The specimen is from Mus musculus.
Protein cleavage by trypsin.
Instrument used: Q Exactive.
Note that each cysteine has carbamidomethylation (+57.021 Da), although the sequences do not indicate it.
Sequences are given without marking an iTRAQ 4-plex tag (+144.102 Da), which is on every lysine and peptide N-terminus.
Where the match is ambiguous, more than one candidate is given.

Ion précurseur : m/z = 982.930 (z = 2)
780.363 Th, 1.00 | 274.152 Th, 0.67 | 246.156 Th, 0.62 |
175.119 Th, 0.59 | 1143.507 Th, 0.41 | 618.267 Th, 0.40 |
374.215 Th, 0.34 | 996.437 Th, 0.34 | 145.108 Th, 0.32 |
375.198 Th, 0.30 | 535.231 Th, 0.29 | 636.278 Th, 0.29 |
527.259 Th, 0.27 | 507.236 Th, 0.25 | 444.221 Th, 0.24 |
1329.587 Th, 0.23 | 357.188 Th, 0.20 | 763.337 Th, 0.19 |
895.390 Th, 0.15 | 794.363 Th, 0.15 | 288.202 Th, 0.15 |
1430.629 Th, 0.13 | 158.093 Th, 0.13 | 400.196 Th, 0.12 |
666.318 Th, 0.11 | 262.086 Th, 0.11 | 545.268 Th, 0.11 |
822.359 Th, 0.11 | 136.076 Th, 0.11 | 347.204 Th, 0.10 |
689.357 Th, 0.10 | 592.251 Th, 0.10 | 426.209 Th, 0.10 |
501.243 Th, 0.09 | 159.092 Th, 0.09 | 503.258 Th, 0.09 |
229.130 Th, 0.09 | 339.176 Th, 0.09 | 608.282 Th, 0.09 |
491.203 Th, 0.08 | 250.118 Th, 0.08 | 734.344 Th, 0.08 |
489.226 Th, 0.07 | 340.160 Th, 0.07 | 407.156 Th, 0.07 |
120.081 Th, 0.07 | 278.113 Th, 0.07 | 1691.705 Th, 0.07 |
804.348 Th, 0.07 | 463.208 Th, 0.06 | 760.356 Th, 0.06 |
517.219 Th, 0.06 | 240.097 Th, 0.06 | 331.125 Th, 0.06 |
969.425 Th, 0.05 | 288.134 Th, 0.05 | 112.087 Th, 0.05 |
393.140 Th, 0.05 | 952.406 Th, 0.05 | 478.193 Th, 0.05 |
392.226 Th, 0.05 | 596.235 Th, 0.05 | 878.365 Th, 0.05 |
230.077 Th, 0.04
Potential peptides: {"ETCTWFTDNYEQAR": "confident, 99%"}
Mods: only the fixed ones; Chemical formula: C82[13C]3H121N22[15N]O29S; Cleavages seen: 13 of 13; Taxon: Mus musculus; Neutral mass: 1963.845 Da; Order not shown by the fragments: none
Annotation: 780.36 [y6], 274.15 [b1], 246.16 [y2], 175.12 [y1], 1143.51 [y9], 618.27 [b4-H2O], 374.22 [y3], 996.44 [y8], 145.11 [cleaved tag], 375.20 [b2], 535.23 [b3], 636.28 [b4], 507.24 [a3], 1329.59 [y10], 357.19 [b2-H2O], 763.34 [y6-NH3], 895.39 [y7], 794.36 [a5], 1430.63 [y11], 158.09 [y1-NH3], 666.32 [y5], 262.09 [internal TC], 822.36 [b5], 136.08 [Y immonium], 347.20 [a2], 159.09 [W immonium], 503.26 [y4], 229.13 [y2-NH3], 608.28 [a4], 250.12 [internal NY-CO], 407.16 [internal NYE], 120.08 [F immonium], 278.11 [internal NY], 1691.71 [y13], 804.35 [b5-H2O], 517.22 [b3-H2O], 331.13 [internal TDN], 969.43 [b6], 288.13 [internal TW], 112.09 [R-NH3 immonium], 393.14 [internal DNY], 478.19 [internal FTDN], 878.37 [y7-NH3], 230.08 [internal DN]